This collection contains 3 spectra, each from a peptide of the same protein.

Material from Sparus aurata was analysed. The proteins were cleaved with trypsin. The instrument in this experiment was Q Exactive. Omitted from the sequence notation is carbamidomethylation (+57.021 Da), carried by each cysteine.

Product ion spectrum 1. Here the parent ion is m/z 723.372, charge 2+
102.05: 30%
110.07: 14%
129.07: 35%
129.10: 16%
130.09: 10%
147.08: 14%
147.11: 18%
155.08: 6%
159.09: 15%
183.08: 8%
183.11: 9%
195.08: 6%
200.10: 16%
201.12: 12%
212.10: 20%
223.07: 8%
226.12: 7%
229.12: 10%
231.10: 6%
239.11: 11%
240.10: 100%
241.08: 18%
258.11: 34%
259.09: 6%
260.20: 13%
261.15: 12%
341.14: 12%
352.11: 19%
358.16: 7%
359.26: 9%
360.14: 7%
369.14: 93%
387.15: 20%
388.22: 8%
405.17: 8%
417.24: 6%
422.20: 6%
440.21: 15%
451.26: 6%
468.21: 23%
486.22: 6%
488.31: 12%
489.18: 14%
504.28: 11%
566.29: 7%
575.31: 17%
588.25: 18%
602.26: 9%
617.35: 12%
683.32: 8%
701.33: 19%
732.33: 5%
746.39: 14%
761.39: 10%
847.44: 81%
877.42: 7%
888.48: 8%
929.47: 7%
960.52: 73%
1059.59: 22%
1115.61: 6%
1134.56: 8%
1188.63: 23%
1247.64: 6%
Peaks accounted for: 147.11 y1; 260.20 y2; 359.26 y3; 488.31 y4; 617.35 y5; 746.39 y6; 847.44 y7; 960.52 y8; 1059.59 y9; 1188.63 y10; 258.11 b2; 387.15 b3; 486.22 b4; 129.10 y1-18; 130.09 y1-17; 240.10 b2-18; 241.08 b2-17; 369.14 b3-18; 468.21 b4-18; 683.32 b6-17; 102.05 a1; 201.12 int(EV-28); 229.12 int(EV); 231.10 int(TE); 259.09 int(EE); 358.16 int(EEV); 360.14 int(TEE); 489.18 int(TEEE)
Possible identities: {"EQEVITEEEVIK": 0.99}

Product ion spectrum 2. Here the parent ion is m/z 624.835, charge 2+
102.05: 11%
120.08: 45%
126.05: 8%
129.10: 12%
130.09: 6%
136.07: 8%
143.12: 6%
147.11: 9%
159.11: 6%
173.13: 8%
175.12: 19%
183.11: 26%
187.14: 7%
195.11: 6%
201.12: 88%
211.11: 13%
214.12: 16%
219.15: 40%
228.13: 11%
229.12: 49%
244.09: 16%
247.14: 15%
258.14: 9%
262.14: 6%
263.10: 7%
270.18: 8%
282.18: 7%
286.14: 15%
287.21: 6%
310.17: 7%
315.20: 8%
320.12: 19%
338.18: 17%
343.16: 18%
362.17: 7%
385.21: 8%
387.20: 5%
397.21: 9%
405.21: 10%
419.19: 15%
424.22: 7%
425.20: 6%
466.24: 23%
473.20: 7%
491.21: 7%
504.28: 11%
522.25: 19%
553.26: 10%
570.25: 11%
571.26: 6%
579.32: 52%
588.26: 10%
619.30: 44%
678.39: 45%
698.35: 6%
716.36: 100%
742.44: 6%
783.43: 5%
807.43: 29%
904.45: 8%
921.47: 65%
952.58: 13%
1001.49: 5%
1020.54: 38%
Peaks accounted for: 175.12 y1; 338.18 y2; 466.24 y3; 579.32 y4; 678.39 y5; 807.43 y6; 921.47 y7; 1020.54 y8; 229.12 b2; 904.45 y7-17; 211.11 b2-18; 310.17 b3-18; 424.22 b4-18; 425.20 b4-17; 553.26 b5-18; 102.05 a1; 201.12 a2; 214.12 int(VN); 244.09 int(NE); 343.16 int(VNE); 405.21 int(LQY); 504.28 int(VLQY); 136.07 immonium Y
Possible identities: {"EVVNEVLQYR": 0.99}
Likely interfering peptide: VFDGIPPPYDK (2+), giving 147.11 y1; 247.14 b2; 262.14 y2; 362.17 b3; 419.19 b4; 522.25 y4; 619.30 y5; 716.36 y6; 1001.49 y9

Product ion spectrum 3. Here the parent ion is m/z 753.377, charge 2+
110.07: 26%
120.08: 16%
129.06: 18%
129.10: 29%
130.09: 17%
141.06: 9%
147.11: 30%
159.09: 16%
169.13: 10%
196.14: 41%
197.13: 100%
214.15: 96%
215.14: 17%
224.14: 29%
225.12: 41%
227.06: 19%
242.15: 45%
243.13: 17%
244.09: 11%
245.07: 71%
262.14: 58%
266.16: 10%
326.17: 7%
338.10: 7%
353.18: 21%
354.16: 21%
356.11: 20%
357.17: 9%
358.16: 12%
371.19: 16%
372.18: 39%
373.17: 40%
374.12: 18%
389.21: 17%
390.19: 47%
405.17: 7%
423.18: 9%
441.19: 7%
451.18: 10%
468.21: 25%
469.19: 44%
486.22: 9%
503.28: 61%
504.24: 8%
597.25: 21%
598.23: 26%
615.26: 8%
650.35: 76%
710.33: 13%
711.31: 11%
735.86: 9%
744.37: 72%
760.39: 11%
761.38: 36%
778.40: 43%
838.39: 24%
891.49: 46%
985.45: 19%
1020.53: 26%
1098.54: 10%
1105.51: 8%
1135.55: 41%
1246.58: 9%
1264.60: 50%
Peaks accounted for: 147.11 y1; 262.14 y2; 390.19 y3; 503.28 y4; 650.35 y5; 778.40 y6; 891.49 y7; 1020.53 y8; 1135.55 y9; 1264.60 y10; 242.15 b2; 371.19 b3; 486.22 b4; 615.26 b5; 129.10 y1-18; 130.09 y1-17; 372.18 y3-18; 373.17 y3-17; 760.39 y6-18; 761.38 y6-17; 1246.58 y10-18; 224.14 b2-18; 225.12 b2-17; 353.18 b3-18; 354.16 b3-17; 468.21 b4-18; 469.19 b4-17; 597.25 b5-18; 598.23 b5-17; 710.33 b6-18; 711.31 b6-17; 838.39 b7-18; 985.45 b8-18; 1098.54 b9-18; 214.15 a2; 744.37 parent-18(2+); 215.14 int(LE-28); 227.06 int(ED-18); 243.13 int(LE); 244.09 int(QD); 245.07 int(ED); 356.11 int(EDE-18); 357.17 int(LQD); 358.16 int(LED); 374.12 int(EDE); 389.21 int(LQF); 504.24 int(FLQD); 120.08 immonium F
Possible identities: {"QLEDELQFLQDK": 0.99}

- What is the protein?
  Periplakin (PPL, A0A671V0I1).